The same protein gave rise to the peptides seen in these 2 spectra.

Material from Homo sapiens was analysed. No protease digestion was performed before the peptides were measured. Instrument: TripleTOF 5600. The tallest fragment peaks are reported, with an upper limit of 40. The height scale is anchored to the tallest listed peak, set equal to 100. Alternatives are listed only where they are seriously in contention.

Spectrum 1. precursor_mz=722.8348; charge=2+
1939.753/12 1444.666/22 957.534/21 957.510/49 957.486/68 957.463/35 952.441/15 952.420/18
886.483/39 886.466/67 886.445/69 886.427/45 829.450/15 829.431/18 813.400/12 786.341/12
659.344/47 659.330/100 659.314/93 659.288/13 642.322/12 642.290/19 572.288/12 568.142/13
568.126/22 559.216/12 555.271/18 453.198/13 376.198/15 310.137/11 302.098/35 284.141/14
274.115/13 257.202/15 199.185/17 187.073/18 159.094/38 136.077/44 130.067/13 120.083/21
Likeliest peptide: GEDWAGGLPWGGRS - almost certain
Interpreted peaks:
y6 659.330
y9 886.445
y10 957.486
imm(W) 159.094
b3 302.098
prec 1444.666
y6-17 642.290
b2 187.073
y8 829.431
y4 376.198
y11^2+ 572.288
b8 786.341
b5 559.216

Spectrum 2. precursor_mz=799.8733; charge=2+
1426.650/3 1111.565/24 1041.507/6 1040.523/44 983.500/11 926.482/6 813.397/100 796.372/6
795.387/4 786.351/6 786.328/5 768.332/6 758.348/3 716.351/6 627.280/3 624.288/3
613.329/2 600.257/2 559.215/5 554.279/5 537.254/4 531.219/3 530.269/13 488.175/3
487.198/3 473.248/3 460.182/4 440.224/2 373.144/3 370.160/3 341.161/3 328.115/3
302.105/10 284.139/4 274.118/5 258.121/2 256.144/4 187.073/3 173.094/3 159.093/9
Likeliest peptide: GEDWAGGLPWGGRSPG - almost certain
Interpreted peaks:
y8 813.397
y11 1040.523
y12 1111.565
y6 530.269
y10 983.500
imm(W) 159.093
y9 926.482
b8-18 768.332
b8 786.351
y8-17 796.372
y7 716.351
b5 559.215
a4 460.182
internal-PW 284.139
y8-18 795.387
internal-PW-28 256.144
a8 758.348
y5 473.248
a5 531.219
b2 187.073
b14 1426.650
b4 488.175
internal-PWG 341.161
y2 173.094

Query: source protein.
Interleukin-21 receptor (IL21R, Q9HBE5).

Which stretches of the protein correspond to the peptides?
GEDWAGGLPWGGRS (456-469), GEDWAGGLPWGGRSPG (456-471).

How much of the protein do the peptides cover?
They cover 3% of the protein, 16 of its 538 residues.